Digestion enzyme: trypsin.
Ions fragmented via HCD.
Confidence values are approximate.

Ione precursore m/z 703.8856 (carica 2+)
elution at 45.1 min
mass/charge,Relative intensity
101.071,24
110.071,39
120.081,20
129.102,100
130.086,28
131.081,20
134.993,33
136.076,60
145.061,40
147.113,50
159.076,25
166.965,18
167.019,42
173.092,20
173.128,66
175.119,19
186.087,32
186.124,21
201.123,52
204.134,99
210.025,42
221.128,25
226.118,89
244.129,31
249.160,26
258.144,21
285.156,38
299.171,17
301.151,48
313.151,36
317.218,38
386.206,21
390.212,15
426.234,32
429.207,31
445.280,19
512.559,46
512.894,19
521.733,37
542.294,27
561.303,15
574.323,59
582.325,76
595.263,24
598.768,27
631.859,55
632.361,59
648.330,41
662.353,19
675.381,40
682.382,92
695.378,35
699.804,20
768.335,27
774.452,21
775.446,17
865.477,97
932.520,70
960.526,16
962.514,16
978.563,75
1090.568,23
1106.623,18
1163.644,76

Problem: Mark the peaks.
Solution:
| m/z | ion |
|---|---|
| 129.102 | y_1-H2O+ |
| 204.134 | y_2+ |
| 865.477 | y_7+ |
| 226.118 | b_2-H2O+ |
| 1163.644 | y_10+ |
| 582.325 | y_10++ |
| 978.563 | y_8+ |
| 136.076 | imm(Y) |
| 632.361 | y_11++ isotope |
| 574.323 | y_5+ |
| 631.859 | y_11++ |
| 147.113 | y_1+ |
| 301.151 | b_3+ |
| 145.061 | b_1+ |
| 285.156 | int VGQ |
| 317.218 | y_3+ |
| 695.378 | precursor-NH3++ |
| 186.087 | int GQ |
| 244.129 | b_2+ |
| 429.207 | b_4+ |
| 130.086 | y_1-NH3+ |
| 542.294 | b_5+ |
| 101.071 | imm(Q) |
| 186.124 | y_2-H2O+ |
| 258.144 | int KE |
| 386.206 | int KEQ |
| 445.280 | y_4+ |
| 1106.623 | y_9+ |
| 299.171 | int GQL |

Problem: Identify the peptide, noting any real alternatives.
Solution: [Carbamyl]-TVGQLYKEQLGK
Estimated confidence: 99%

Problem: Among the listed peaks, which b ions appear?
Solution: b1, b2, b3, b4 and b5.